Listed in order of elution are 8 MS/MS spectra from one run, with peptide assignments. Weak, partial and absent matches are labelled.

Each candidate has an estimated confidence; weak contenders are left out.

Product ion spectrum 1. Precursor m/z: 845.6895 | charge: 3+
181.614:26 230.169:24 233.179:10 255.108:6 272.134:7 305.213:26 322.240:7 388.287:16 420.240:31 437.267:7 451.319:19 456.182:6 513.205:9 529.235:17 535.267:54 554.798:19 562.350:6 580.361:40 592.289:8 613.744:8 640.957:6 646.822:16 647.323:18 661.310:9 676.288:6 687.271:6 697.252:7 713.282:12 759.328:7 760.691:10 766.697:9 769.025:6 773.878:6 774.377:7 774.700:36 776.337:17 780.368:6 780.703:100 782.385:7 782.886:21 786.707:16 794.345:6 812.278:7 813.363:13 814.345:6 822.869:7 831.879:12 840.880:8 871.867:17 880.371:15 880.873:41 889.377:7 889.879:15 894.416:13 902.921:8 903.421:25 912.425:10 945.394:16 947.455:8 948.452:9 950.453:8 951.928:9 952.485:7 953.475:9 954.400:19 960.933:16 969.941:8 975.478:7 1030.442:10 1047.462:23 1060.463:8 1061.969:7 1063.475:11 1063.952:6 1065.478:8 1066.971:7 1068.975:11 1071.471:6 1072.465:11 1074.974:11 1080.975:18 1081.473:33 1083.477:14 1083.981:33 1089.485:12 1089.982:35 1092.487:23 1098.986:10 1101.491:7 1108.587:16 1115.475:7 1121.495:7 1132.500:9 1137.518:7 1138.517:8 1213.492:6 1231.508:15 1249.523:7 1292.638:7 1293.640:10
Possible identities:
#1 (tmtpro)-DDGS(ph)DRDS(ph)DREQDEK(tmtpro) (prob. 0.99)
Calculated monoisotopic mass: 2534.0456 Da
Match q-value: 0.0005
Order not shown by the fragments: S4-D9, E11-D13
Marked peaks: 535.27: b2; 580.36: y2; 420.24: b1; 305.21: cleaved tag; 1047.46: b7-H3PO4; 554.80: y6++; 451.32: y1; 647.32: y8-H3PO4++ iso1; 529.24: internal DREQ; 776.34: b5-H3PO4; 1108.59: y6; 646.82: y8-H3PO4++; 880.37: y11-NH3++; 1293.64: y8-H3PO4 iso1; 661.31: b4-H3PO4; 592.29: b3; 782.39: y10-H3PO4++; 1292.64: y8-H3PO4; 822.87: y10-NH3++; 952.49: y5; 562.35: y2-H2O

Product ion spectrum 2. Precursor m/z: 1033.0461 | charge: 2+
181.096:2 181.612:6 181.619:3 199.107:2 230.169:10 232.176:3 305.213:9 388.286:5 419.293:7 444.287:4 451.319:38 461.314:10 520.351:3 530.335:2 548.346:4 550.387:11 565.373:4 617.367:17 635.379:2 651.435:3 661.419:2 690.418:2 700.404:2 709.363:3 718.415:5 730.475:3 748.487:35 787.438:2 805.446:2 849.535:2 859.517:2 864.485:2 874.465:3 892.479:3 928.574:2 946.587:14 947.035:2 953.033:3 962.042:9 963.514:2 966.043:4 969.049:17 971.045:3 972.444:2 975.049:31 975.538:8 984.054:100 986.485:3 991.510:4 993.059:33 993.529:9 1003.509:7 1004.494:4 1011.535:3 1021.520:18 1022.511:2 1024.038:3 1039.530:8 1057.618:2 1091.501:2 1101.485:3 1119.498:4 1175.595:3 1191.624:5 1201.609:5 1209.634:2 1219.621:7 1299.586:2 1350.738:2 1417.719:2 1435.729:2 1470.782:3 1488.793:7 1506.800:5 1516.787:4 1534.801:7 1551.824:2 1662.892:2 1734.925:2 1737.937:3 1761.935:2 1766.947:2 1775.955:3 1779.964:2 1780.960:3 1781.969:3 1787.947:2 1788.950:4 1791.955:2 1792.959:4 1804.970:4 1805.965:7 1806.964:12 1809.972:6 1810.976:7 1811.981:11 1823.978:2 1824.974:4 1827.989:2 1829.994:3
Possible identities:
#1 (tmtpro)-RSS(ph)TSSEPTPTVK(tmtpro) (prob. 0.55)
#2 (tmtpro)-RSST(ph)SSEPTPTVK(tmtpro) (prob. 0.20)
#3 (tmtpro)-RSSTS(ph)SEPTPTVK(tmtpro) (prob. 0.10)
#4 (tmtpro)-RSSTSS(ph)EPTPTVK(tmtpro) (prob. 0.10)
The site of the modification is ambiguous.
Marked peaks, assuming the first: 984.05: precursor-H3PO4++; 451.32: y1; 748.49: y4; 1021.52: b7-H3PO4; 617.37: b3-H3PO4; 946.59: y6; 550.39: y2; 461.31: b1; 305.21: cleaved tag; 1219.62: b9-H3PO4; 718.42: b4-H3PO4; 1506.80: y12-H3PO4; 1516.79: b12-H3PO4; 548.35: b2; 1119.50: b7; 709.36: b11-H3PO4++; 1024.04: precursor-H2O++; 520.35: a2; 1101.49: b7-H2O; 730.48: y4-H2O; 892.48: b6-H3PO4; 651.44: y3; 1299.59: b9-H2O; 1091.50: a7; 1417.72: b11-H3PO4; 928.57: y6-H2O; 1350.74: y10; 181.10: internal PT-H2O; 1057.62: y7-H2O; 530.34: b2-H2O; 849.54: y5; 199.11: internal PT; 805.45: b5-H3PO4; 972.44: b6-H2O

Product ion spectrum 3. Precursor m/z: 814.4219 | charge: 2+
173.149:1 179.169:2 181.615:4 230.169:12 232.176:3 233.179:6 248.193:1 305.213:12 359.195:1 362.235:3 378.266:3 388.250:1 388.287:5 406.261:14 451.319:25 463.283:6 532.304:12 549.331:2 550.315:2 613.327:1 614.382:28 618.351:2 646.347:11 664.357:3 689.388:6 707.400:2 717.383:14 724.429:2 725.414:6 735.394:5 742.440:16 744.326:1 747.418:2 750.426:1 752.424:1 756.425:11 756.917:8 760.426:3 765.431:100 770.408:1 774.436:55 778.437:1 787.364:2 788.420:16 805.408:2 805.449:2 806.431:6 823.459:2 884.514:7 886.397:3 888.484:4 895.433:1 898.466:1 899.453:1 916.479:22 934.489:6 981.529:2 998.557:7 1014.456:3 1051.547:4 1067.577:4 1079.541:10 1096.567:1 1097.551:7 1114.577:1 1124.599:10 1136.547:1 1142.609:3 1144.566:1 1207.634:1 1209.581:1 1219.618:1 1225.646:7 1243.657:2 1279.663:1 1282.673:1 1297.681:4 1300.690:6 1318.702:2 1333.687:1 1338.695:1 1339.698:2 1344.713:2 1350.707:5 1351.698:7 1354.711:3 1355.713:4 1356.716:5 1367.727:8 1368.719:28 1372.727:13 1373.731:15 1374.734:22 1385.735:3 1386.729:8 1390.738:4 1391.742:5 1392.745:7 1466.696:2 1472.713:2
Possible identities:
#1 (tmtpro)-TGS(ph)NAAQYK(tmtpro) (prob. 0.99)
Calculated monoisotopic mass: 1626.8264 Da
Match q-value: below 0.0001
Order not shown by the fragments: none
Marked peaks: 765.43: precursor-H3PO4++; 614.38: y2; 451.32: y1; 916.48: b7-H3PO4; 788.42: b6-H3PO4; 742.44: y3; 717.38: b5-H3PO4; 406.26: b1; 532.30: b3-H3PO4; 305.21: cleaved tag; 646.35: b4-H3PO4; 1124.60: y8-H3PO4; 1079.54: b8-H3PO4; 998.56: y6; 884.51: y5; 725.41: y3-NH3; 463.28: b2; 1067.58: y7-H3PO4; 886.40: b6; 1014.46: b7; 378.27: a1; 724.43: y3-H2O; 981.53: y6-NH3; 805.41: precursor-H2O++; 744.33: b4

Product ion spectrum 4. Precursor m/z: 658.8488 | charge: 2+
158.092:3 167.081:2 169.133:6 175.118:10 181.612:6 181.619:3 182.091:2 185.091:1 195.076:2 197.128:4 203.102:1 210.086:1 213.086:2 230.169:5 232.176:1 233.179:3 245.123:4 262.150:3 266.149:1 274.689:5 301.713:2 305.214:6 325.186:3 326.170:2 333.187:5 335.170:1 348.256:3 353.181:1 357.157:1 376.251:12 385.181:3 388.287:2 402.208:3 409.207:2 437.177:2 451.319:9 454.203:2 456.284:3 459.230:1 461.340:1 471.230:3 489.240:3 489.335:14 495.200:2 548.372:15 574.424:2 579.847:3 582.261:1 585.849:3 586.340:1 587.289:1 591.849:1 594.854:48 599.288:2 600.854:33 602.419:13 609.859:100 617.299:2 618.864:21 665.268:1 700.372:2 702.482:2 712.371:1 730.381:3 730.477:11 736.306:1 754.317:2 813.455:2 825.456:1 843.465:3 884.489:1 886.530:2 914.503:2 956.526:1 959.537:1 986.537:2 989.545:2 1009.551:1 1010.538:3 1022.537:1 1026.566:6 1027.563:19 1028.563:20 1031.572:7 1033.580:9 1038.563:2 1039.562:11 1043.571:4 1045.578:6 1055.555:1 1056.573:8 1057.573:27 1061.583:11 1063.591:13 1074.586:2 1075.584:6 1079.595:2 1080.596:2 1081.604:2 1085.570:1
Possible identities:
#1 (tmtpro)-ALLQSS(ph)ASR (prob. 0.85)
#2 (tmtpro)-ALLQS(ph)SASR (prob. 0.15)
The site of the modification is ambiguous.
Calculated monoisotopic mass: 1315.6822 Da
Order not shown by the fragments: S5-S6
Marked peaks, assuming the first: 609.86: precursor-H3PO4++; 489.34: b2; 602.42: b3; 376.25: b1; 730.48: b4; 175.12: y1; 305.21: cleaved tag; 333.19: y3; 245.12: y2-NH3; 158.09: y1-NH3; 843.47: y8-H3PO4; 262.15: y2; 730.38: y7-H3PO4; 471.23: y8++; 348.26: a1; 402.21: y4-H3PO4; 489.24: y5-H3PO4; 886.53: b6-H3PO4; 617.30: y6-H3PO4; 702.48: a4; 574.42: a3; 1055.56: b7; 461.34: a2

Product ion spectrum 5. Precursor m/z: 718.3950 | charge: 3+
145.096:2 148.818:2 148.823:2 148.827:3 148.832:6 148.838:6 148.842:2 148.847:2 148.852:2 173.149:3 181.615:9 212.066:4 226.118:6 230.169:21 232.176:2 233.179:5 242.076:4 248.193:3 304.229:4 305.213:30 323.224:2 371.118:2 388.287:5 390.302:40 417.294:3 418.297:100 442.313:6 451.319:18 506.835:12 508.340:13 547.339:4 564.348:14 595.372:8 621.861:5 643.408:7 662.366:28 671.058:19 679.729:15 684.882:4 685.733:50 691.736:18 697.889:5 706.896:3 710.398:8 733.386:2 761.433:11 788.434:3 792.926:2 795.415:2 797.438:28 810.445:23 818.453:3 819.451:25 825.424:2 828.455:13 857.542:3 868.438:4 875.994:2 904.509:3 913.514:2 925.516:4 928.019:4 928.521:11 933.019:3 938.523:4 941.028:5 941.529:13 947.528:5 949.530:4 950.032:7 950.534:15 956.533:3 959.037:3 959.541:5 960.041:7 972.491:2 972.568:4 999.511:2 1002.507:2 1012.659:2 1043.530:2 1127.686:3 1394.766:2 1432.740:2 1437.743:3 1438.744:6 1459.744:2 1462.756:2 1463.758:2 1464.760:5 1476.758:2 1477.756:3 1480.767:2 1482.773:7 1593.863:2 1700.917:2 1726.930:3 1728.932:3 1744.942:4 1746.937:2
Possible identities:
#1 (tmtpro)-LPQTS(ph)DDEK(tmtpro)K(tmtpro) (prob. 0.70)
#2 (tmtpro)-LPQT(ph)SDDEK(tmtpro)K(tmtpro) (prob. 0.25)
The site of the modification is ambiguous.
Marked peaks, assuming the first: 418.30: b1; 685.73: precursor-H3PO4+++; 390.30: a1; 305.21: cleaved tag; 819.45: y9-H3PO4++; 451.32: y1; 564.35: y4++; 506.84: y3++; 643.41: b3; 442.31: y2++; 621.86: y5++; 868.44: y9++; 706.90: y7-H3PO4++; 1127.69: y4; 1012.66: y3; 1043.53: b7-H3PO4

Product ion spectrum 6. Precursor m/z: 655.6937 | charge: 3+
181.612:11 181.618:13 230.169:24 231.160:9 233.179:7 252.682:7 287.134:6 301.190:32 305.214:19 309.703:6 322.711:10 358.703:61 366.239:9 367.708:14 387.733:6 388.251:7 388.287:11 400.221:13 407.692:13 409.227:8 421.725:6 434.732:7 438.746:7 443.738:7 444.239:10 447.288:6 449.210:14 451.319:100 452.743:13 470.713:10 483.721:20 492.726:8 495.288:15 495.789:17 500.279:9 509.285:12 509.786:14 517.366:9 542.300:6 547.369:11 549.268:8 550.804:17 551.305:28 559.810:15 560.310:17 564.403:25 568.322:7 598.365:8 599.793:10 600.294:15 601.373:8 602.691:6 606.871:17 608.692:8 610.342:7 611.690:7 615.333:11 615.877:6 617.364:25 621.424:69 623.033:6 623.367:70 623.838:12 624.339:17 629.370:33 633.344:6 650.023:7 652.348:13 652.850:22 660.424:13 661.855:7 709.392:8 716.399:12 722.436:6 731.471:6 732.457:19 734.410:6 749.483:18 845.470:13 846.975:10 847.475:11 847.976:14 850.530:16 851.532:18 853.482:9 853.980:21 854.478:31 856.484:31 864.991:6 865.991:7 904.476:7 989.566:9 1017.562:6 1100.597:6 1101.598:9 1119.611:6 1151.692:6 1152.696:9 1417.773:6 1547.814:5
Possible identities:
#1 (tmtpro)-RAS(ph)DTSLTQGLK(tmtpro) (prob. 0.99)
Calculated monoisotopic mass: 1964.0589 Da
Order not shown by the fragments: A2-D4, T5-L7
Marked peaks: 451.32: y1; 621.42: y3; 358.70: b4-H3PO4++; 301.19: b3-H3PO4++; 564.40: y2; 732.46: y4-NH3; 305.21: cleaved tag; 851.53: y5 iso1; 749.48: y4; 624.34: b9-H3PO4++ iso1; 560.31: b8-H3PO4++ iso1; 850.53: y5; 559.81: b8-H3PO4++; 509.79: b7-H3PO4++ iso1; 449.21: b5-H2O++; 400.22: internal LTQG; 452.74: b6-H3PO4++; 407.69: b4++; 652.35: b10-H3PO4++; 716.40: b4-H3PO4; 623.84: b9-H3PO4++; 509.29: b7-H3PO4++; 599.79: b8-H2O++; 231.16: b1++; 492.73: b6-H2O++; 549.27: b7-H2O++; 601.37: b3-H3PO4; 409.23: b5-H3PO4++; 904.48: b6-H3PO4; 650.02: precursor-NH3+++; 1151.69: y8; 1017.56: b7-H3PO4; 623.03: precursor-H3PO4+++; 287.13: internal TQG; 731.47: y4-H2O

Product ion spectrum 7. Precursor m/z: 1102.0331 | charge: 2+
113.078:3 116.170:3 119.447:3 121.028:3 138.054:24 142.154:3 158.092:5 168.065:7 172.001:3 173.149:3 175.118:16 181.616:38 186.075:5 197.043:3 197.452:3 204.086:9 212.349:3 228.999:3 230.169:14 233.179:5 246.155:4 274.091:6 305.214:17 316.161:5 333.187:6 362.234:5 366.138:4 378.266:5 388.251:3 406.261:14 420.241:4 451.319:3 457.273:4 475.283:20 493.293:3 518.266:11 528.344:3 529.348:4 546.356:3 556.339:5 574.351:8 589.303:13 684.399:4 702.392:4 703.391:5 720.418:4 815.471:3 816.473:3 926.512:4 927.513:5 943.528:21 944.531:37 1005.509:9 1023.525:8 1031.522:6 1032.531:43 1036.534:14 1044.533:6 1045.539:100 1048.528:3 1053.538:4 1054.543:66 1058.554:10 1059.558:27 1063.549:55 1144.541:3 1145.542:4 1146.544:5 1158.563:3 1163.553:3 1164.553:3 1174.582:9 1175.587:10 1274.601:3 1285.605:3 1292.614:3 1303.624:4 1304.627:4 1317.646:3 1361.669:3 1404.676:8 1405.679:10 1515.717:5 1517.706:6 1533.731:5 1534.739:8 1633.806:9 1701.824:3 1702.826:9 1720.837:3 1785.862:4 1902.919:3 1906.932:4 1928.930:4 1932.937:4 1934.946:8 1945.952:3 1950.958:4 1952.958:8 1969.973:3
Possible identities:
#1 (tmtpro)-TSVQT(ph)EDDQLIAGQSAR (prob. 0.98)
Calculated monoisotopic mass: 2202.0490 Da
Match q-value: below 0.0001
Order not shown by the fragments: V3-Q4, T5-D7, G13-Q14
Marked peaks: 943.53: y9; 475.28: b2-H2O; 305.21: cleaved tag; 175.12: y1; 406.26: b1; 589.30: y6; 518.27: y5; 1058.55: y10; 574.35: b3-H2O; 333.19: y3; 158.09: y1-NH3; 316.16: y3-NH3; 703.39: b4-NH3; 378.27: a1; 702.39: y7; 246.16: y2; 720.42: b4; 493.29: b2; 815.47: y8; 1285.61: y12-NH3

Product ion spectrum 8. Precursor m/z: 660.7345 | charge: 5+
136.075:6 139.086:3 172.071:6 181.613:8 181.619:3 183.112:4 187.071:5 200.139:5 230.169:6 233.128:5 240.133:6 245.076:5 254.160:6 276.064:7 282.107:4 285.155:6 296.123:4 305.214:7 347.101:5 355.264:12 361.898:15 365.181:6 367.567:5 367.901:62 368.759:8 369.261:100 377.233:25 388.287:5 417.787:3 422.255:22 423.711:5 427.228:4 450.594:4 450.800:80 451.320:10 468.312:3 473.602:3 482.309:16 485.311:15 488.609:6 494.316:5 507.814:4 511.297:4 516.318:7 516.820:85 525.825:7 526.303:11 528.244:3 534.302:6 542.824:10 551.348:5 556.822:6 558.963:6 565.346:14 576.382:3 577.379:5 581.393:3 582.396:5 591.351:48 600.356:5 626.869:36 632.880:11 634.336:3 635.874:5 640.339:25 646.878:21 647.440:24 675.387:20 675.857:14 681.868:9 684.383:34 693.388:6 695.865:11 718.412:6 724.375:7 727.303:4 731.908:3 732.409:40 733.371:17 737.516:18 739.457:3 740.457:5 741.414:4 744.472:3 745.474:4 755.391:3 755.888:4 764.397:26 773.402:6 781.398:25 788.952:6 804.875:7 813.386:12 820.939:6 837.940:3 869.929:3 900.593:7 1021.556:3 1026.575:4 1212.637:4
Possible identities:
#1 (tmtpro)-K(tmtpro)PES(ph)PYGNLC(cam)DAPDS(ph)PRPVK(tmtpro) (prob. 0.99)
Calculated monoisotopic mass: 3298.6280 Da
Order not shown by the fragments: S4-Y6, P13-D14, P16-R17, P18-V19
Marked peaks: 369.26: b1++; 516.82: b4-H3PO4++; 450.80: y5++; 591.35: y8-H3PO4++; 732.41: b8-H3PO4++; 626.87: y9-H3PO4++; 684.38: y10-H3PO4++; 764.40: y11-H3PO4++; 781.40: b8++; 640.34: y8++; 647.44: y3; 646.88: b6-H3PO4++; 675.39: b7-H3PO4++; 737.52: b1; 733.37: y10++; 482.31: b3++; 485.31: y6-H3PO4++; 565.35: b5-H3PO4++; 675.86: y9++; 813.39: y11++; 695.87: b6++; 542.82: y7-H3PO4++; 451.32: y1; 305.21: cleaved tag; 276.06: internal C(cam)D; 900.59: y5; 724.38: b7++; 804.88: y11-NH3++; 285.16: internal GNL; 534.30: y6++; 136.08: imm(Y); 788.95: b9-H3PO4++; 820.94: y12-H3PO4++; 254.16: internal PR; 172.07: internal GN; 347.10: internal C(cam)DA; 187.07: internal DA; 427.23: y8+++; 837.94: b9++; 869.93: y12++; 417.79: b2++

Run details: Taxonomy: Homo sapiens. Sample details: strain: RPE1; material: cells; tmt mix: wild type and Cdh1 mutant, barasertib and untreated. Digestion protease: trypsin. Mass spectrometer: Orbitrap Eclipse. Fragmentation method: HCD.